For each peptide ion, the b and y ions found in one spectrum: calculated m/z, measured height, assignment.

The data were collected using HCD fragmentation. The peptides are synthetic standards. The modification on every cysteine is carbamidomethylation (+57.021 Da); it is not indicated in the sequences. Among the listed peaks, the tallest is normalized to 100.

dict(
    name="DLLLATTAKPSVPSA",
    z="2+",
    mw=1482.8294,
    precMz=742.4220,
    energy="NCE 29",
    m_z=[177.09,229.12,274.14,342.20,373.21,455.29,526.32,557.29,627.37,628.37,685.39,728.42,756.43,799.46,857.47,958.52,1029.56,1111.64,1142.64,1210.70,1255.73],
    rel=[5,33,100,48,2,13,9,13,3,1,23,2,20,3,8,20,20,2,7,16,1],
    label=["y2","b2","y3","b3","y4","b4","b5","y6","b6","y13^2+","y7","b7","y8","b8","y9","y10","y11","b11","y12","b12","y13"]
)

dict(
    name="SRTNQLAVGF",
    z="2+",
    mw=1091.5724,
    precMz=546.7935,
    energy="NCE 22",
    m_z=[166.09,223.11,322.18,350.69,386.21,393.21,435.74,464.25,587.29,700.37,771.41,870.48,927.50],
    rel=[84,88,27,6,37,7,22,20,8,15,83,100,40],
    label=["y1","y2","y3","b6^2+","b7^2+","y4","b8^2+","b9^2+","b5","b6","b7","b8","b9"]
)

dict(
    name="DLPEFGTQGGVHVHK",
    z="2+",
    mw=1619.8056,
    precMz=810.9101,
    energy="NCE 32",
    m_z=[147.11,284.17,520.30,583.81,696.85,733.41,861.47,962.52,1019.54,1166.61,1295.65,1392.70],
    rel=[20,28,18,24,100,28,17,18,39,39,16,31],
    label=["y1","y2","y4","y11^2+","y13^2+","y7","y8","y9","y10","y11","y12","y13"]
)

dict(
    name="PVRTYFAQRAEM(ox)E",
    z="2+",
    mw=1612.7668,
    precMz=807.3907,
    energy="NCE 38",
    m_z=[148.06,197.13,295.10,353.23,382.71,418.23,424.14,454.28,482.26,560.31,595.83,617.34,660.35,709.33,733.86,764.41,779.34,835.45,850.37,963.50,997.44,1160.50,1261.55],
    rel=[22,49,21,55,8,7,3,13,15,60,15,68,100,4,10,41,4,48,9,34,7,4,6],
    label=["y1","b2","y2","b3","b6^2+","b7^2+","y3","b4","b8^2+","b9^2+","b10^2+","b5","b11^2+","y11^2+","b12^2+","b6","y6","b7","y7","b8","y8","y9","y10"]
)

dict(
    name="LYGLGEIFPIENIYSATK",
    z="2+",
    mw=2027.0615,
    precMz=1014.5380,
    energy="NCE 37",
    m_z=[147.11,248.16,277.15,319.20,334.18,406.23,568.30,569.29,633.32,682.38,796.42,925.46,1135.60,1282.67,1395.75],
    rel=[6,18,58,11,100,30,18,50,9,15,14,18,57,25,5],
    label=["y1","y2","b2","y3","b3","y4","y10^2+","y5","b6","y6","y7","y8","y10","y11","y12"]
)

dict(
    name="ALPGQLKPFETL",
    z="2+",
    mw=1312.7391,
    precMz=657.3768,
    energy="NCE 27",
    m_z=[132.10,185.13,233.15,282.18,339.20,362.19,467.26,488.28,541.31,565.32,580.35,591.83,606.31,621.86,708.44,734.41,847.49,952.56,975.55,1032.57,1081.60,1129.63,1182.65],
    rel=[2,4,9,1,1,1,1,1,1,100,1,1,8,1,1,5,4,1,1,5,2,10,1],
    label=["y1","b2","y2","b3","b4","y3","b5","y8^2+","b10^2+","y10^2+","b6","b11^2+","y5","y11^2+","b7","y6","y7","b9","y8","y9","b10","y10","b11"]
)

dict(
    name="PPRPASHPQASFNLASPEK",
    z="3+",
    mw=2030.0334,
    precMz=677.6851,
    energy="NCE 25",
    m_z=[147.11,372.20,373.21,460.24,484.76,520.28,563.79,637.33,644.83,694.35,743.39,750.89,786.41,829.92,840.92,942.97,992.50,1063.54,1288.65],
    rel=[13,10,24,10,11,14,4,5,100,9,72,10,10,25,4,8,7,15,4],
    label=["y1","b7^2+","y3","y4","b9^2+","b10^2+","b11^2+","b12^2+","y12^2+","b13^2+","b7","b14^2+","b15^2+","b16^2+","y16^2+","b18^2+","y9","y10","y12"]
)

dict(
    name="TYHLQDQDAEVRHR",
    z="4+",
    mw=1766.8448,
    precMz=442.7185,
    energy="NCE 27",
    m_z=[175.12,234.64,258.13,265.12,284.18,294.82,312.18,322.16,337.51,348.70,375.85,379.68,384.22,402.18,418.54,441.73,443.71,501.22,501.92,505.76,515.26,556.27,563.27,567.35,601.26,627.30,643.32,683.84,758.35],
    rel=[17,1,1,1,34,1,4,5,1,9,1,13,59,22,1,100,1,2,27,40,10,35,54,2,1,14,8,25,10],
    label=["y1","y3^2+","b4^2+","b2","y4^2+","y7^3+","y2","b5^2+","y8^3+","y5^2+","y9^3+","b6^2+","y6^2+","b3","y10^3+","y7^2+","b7^2+","b8^2+","y12^3+","y8^2+","b4","y13^3+","y9^2+","y4","b10^2+","y10^2+","b5","y11^2+","b6"]
)

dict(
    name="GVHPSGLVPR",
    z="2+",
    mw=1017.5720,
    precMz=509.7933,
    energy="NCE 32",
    m_z=[157.10,175.12,272.17,294.16,363.22,371.24,391.21,422.74,431.75,478.24,484.32,541.35,628.38,648.35,725.43,747.41,862.49],
    rel=[1,3,4,37,7,1,1,16,24,1,1,3,10,1,100,2,2],
    label=["b2","y1","y2","b3","y7^2+","y3","b4","b9^2+","y8^2+","b5","y4","y5","y6","b7","y7","b8","y8"]
)

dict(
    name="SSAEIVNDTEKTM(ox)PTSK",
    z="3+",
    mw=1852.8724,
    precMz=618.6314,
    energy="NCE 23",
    m_z=[147.11,175.07,234.14,246.11,375.15,404.72,432.25,469.24,488.24,519.76,577.27,579.28,587.30,634.30,680.33,683.83,711.82,740.37,804.89,808.42,810.87,840.41,883.93,937.47,1038.51,1153.54,1267.58],
    rel=[1,23,1,6,20,1,4,1,9,3,4,1,2,31,2,100,1,100,79,8,1,100,7,1,1,1,1],
    label=["y1","b2","y2","b3","b4","y7^2+","y4","y8^2+","b5","y9^2+","y10^2+","y5","b6","y11^2+","y6","y12^2+","b13^2+","y13^2+","y14^2+","y7","b15^2+","y15^2+","y16^2+","y8","y9","y10","y11"]
)

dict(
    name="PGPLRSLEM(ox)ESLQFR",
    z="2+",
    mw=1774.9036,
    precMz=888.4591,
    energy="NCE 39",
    m_z=[155.08,175.12,252.13,322.19,365.22,425.74,450.25,521.32,563.33,608.35,650.36,706.35,721.44,779.40,839.93,850.48],
    rel=[50,100,17,14,8,6,10,21,18,8,35,6,8,22,5,28],
    label=["b2","y1","b3","y2","b4","b8^2+","y3","b5","y4","b6","y5","y11^2+","b7","y6","y14^2+","b8"]
)